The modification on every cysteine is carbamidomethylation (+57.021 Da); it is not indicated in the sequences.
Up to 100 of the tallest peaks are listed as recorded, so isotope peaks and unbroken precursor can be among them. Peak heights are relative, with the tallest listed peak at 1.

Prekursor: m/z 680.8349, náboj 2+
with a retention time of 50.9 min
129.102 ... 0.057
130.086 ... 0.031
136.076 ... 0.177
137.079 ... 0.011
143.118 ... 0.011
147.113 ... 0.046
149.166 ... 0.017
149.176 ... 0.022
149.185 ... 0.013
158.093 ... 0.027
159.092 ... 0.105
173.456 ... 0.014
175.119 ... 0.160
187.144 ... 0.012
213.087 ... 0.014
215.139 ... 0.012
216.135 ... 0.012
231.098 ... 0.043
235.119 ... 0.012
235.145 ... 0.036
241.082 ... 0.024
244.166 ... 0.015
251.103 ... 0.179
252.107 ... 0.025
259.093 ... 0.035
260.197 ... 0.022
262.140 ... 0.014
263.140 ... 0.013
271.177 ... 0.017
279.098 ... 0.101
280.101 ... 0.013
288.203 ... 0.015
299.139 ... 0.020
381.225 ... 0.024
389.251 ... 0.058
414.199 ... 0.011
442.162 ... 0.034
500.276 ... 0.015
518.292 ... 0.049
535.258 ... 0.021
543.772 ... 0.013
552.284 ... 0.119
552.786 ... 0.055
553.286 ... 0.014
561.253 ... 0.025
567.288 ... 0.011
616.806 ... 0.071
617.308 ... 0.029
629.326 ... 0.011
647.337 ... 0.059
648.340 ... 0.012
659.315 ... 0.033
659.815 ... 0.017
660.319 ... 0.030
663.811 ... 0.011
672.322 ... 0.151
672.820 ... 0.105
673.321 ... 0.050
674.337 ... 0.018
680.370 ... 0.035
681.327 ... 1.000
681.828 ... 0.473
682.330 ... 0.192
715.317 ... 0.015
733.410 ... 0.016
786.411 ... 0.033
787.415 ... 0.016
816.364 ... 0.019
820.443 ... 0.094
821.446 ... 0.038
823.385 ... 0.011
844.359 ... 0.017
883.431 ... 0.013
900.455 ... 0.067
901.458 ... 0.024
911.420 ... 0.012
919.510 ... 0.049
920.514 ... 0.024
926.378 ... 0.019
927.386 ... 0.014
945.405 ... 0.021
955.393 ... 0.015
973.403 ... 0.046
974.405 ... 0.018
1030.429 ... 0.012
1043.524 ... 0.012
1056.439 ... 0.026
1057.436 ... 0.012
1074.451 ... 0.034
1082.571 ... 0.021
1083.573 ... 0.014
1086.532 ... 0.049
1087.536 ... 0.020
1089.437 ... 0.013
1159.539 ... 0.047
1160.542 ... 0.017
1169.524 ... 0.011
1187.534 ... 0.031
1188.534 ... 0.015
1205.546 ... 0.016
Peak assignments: 147.113 y1, 260.197 y2, 733.410 y6, 820.443 y7, 919.510 y8, 1082.571 y9, 279.098 b2, 442.162 b3, 129.102 y1-H2O, 130.086 y1-NH3, 500.276 y4-H2O, 251.103 a2, 672.322 p-NH3^2+, 136.076 imm(Y), 137.079 imm(Y) isotope, 252.107 a2 isotope, 280.101 b2 isotope, 672.820 p-NH3^2+ isotope, 673.321 p-NH3^2+ 2nd isotope, 821.446 y7 isotope, 920.514 y8 isotope, 1083.573 y9 isotope
Best match: DYYVSSKEEIK
Conf.: near certain
Modifications: none
Precursor error: -0.4 ppm
Share of listed intensity explained: 25%
Bond coverage: 6 of 10
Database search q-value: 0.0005
Protein's organism: Fusobacterium nucleatum
Further peaks fit a co-eluting peptide: EEWNREETLR, 2+, precursor 681.33. Ions: 175.119 y1, 259.093 b2, 288.203 y2, 389.251 y3, 518.292 y4, 647.337 y5, 715.317 b5, 844.359 b6, 973.403 b7, 1074.451 b8, 1187.534 b9

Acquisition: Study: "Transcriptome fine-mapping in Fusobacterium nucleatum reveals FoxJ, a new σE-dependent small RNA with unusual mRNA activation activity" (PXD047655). The origin of the sample is Fusobacterium nucleatum subsp. nucleatum ATCC 23726. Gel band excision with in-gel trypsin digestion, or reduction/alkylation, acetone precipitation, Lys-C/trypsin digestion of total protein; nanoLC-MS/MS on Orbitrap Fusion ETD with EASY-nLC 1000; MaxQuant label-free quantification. The digest was prepared with trypsin. The peptide ions were fragmented by HCD; the mass spectrometer was Orbitrap Fusion.